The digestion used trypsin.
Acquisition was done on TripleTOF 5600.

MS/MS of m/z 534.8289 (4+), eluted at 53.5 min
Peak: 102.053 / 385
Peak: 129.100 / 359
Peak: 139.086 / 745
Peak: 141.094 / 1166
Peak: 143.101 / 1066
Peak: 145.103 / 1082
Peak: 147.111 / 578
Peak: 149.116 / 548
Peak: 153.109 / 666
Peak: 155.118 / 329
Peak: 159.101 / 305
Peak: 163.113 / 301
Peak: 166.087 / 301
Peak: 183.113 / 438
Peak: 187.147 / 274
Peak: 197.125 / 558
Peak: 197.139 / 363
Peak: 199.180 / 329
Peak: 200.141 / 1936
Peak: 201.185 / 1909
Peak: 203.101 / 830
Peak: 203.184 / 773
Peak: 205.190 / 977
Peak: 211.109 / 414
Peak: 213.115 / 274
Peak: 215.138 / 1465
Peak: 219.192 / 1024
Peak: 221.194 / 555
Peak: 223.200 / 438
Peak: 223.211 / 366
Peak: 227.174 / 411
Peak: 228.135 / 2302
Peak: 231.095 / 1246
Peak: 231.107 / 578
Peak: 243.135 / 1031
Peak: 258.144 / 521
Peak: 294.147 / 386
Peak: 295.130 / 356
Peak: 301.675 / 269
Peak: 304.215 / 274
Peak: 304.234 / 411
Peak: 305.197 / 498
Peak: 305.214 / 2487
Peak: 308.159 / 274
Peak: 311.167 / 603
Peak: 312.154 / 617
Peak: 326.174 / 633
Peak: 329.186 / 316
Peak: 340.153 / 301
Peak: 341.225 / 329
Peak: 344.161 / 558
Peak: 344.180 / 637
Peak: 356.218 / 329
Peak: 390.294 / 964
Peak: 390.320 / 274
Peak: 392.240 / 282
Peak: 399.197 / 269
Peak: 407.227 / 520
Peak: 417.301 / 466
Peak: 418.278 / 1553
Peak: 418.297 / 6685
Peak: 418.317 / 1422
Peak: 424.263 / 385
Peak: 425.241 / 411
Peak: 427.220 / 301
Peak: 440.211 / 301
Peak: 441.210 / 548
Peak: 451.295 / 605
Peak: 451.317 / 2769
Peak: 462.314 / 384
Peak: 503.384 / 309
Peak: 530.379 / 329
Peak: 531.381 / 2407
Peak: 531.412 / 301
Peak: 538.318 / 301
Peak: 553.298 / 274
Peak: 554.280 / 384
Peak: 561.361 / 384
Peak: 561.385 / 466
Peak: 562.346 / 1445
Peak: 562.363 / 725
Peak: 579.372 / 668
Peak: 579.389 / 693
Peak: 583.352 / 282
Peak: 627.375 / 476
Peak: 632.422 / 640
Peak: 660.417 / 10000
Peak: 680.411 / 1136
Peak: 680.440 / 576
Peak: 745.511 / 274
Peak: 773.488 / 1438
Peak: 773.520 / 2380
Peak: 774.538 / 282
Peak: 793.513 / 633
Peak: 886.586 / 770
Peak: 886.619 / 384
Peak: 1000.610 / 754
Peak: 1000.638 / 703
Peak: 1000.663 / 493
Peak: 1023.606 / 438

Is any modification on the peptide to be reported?
Yes. Reportable: an iTRAQ 8-plex tag on the N-terminus and an iTRAQ 8-plex tag on K13.

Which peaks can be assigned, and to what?
- 451.317: y1 +K(itraq8)
- 579.372: y2 +Q
- 793.513: y4 +LT
- 1023.606: y6 +TE
- 418.297: b1 +(itraq8)-I
- 531.381: b2 +I
- 660.417: b3 +E
- 773.520: b4 +L
- 886.586: b5 +L
- 1000.638: b6 +N
- 562.346: y2-NH3
- 390.294: a1
- 503.384: a2
- 632.422: a3
- 745.511: a4
- 326.174: internal ITE-H2O
- 344.180: internal ITE
- 356.218: internal IEL
- 305.214: tag ion

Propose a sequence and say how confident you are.
(itraq8)-IIELLNITELTQK(itraq8)
Posterior probability: 99%

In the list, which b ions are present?
b1, b2, b3, b4, b5 and b6.

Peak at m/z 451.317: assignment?
m/z 451.317 = y1; the last residue (K), charge 1+.

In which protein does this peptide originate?
Signal transducer and activator of transcription (STAT1, A0ABI7ZKF4), residues 352 to 364.

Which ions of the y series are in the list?
y1, y2, y4 and y6.